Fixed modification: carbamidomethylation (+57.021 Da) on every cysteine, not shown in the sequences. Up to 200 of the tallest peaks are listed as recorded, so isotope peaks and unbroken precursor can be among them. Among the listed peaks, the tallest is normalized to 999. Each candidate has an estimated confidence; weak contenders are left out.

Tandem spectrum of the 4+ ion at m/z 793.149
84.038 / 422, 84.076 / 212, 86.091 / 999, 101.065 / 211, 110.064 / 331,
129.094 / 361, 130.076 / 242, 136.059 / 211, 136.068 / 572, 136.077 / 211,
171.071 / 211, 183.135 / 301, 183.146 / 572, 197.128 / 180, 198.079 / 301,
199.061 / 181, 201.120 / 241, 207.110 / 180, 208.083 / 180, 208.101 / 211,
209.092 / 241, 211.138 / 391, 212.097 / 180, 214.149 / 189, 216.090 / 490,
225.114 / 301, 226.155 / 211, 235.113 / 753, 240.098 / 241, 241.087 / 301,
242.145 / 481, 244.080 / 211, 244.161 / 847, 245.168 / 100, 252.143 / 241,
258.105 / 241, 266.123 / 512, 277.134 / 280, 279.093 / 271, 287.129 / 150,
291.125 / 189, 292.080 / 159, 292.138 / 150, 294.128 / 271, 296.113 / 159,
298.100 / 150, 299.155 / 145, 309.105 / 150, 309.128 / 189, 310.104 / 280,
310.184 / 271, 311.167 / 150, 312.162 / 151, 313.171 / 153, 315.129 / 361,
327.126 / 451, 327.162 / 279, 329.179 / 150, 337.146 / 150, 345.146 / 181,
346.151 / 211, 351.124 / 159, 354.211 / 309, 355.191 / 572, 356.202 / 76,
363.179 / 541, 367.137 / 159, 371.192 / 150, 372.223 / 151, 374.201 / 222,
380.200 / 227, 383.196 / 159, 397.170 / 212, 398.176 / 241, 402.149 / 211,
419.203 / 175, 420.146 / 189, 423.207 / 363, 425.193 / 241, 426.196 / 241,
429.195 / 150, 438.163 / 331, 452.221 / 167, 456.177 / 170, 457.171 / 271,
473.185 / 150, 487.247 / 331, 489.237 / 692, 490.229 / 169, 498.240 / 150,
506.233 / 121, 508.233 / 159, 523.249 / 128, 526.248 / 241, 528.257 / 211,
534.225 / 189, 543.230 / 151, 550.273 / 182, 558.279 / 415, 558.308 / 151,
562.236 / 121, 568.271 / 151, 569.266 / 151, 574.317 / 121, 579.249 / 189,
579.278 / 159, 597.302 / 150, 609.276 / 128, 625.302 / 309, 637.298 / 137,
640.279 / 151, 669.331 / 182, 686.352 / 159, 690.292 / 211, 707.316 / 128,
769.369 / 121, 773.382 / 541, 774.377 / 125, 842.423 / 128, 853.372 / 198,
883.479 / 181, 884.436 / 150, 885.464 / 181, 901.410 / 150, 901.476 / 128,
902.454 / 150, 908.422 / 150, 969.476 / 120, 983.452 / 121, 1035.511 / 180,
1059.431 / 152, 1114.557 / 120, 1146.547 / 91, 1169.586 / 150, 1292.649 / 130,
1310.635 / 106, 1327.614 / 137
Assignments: y2 +PK 244.161; y3 +Q 372.223; y4 +D 487.247; y5 +A 558.279; y6 +Q 686.352; y7 +S 773.382; y22++ 1292.649; b2 +LQ 242.145; b3 +E 371.192; y2-H2O 226.155; y3-H2O 354.211; y3-NH3 355.191; y6-NH3 669.331; y23-NH3++ 1327.614; b5-H2O 568.271; b5-NH3 569.266; a2 214.149; Y immonium 136.077
Potential peptides: {"LQEQSLQSEPHQYVPLYDIQSQADQPK": 0.90}
Formula: C139H213N37O48
Theoretical neutral mass: 3168.5364 Da
Bonds covered: 9 of 26
Protein match: Surfactin synthase subunit 3 (srfAC, Q08787)
Location: 321-347
Protein's organism: Bacillus subtilis

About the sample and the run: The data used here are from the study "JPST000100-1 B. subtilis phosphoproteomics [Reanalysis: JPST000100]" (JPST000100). Sample organism: Bacillus subtilis. Sample details: extract: phosphopeptide enrichment. The proteins had been digested by trypsin. Instrument for these spectra: TripleTOF 5600.